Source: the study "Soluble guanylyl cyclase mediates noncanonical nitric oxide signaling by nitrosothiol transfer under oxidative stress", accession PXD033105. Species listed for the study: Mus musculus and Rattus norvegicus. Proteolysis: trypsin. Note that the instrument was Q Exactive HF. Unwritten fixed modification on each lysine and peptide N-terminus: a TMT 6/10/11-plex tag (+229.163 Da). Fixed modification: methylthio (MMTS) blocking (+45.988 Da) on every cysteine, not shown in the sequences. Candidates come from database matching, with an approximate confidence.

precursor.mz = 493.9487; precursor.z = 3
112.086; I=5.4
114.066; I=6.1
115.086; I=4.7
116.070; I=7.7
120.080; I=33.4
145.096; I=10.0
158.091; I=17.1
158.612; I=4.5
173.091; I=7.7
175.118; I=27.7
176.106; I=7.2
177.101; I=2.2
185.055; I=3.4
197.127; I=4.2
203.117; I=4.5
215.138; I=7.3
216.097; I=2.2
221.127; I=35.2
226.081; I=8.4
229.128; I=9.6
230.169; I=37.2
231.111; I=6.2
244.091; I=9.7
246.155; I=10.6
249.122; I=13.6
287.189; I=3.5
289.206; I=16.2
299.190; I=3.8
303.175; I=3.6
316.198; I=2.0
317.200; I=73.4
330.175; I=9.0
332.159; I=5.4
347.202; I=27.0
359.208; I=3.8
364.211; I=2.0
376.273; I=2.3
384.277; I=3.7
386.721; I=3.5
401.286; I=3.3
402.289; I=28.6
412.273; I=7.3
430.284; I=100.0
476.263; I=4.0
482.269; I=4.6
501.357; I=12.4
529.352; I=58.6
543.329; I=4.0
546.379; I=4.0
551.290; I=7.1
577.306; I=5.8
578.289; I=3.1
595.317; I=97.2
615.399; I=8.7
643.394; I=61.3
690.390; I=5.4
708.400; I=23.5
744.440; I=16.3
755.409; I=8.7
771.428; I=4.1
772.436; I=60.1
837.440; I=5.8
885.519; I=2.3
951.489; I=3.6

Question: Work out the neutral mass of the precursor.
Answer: 1478.824 Da, where the mass equals 3 times (m/z − 1.00728).

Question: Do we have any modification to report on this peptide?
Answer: None to report.

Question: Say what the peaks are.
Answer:
430.284 → b(2)
595.317 → y(5)
317.200 → b(1)
643.394 → b(4)
772.436 → b(5)
529.352 → b(3)
230.169 → intact tag
221.127 → int TF-CO
120.080 → immonium F
402.289 → a(2)
175.118 → y(1)
347.202 → y(3)
708.400 → y(6)
158.091 → y(1)-NH3
744.440 → a(5)
289.206 → a(1)
249.122 → int TF
501.357 → a(3)
246.155 → y(2)
145.096 → int TA-CO
244.091 → int NE
229.128 → y(2)-NH3
330.175 → y(3)-NH3
615.399 → a(4)
755.409 → b(5)-NH3
226.081 → int NE-H2O
173.091 → int TA
215.138 → int LT
412.273 → b(2)-H2O
231.111 → int TF-H2O
577.306 → y(5)-H2O
837.440 → y(7)
690.390 → y(6)-H2O
112.086 → immonium R-NH3
197.127 → int LT-H2O
476.263 → y(4)-H2O
951.489 → y(8)
578.289 → y(5)-NH3
885.519 → b(6)
216.097 → int NE-CO

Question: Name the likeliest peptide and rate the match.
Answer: SLVNELTFTAR, 99%

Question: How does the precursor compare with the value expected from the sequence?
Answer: Theoretical m/z 493.9505; mass error -3.6 ppm.

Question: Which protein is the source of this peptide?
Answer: Delta(3,5)-Delta(2,4)-dienoyl-CoA isomerase, mitochondrial (Ech1, Q62651, Rattus norvegicus), residues 219 to 229.

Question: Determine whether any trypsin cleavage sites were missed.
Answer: It has none.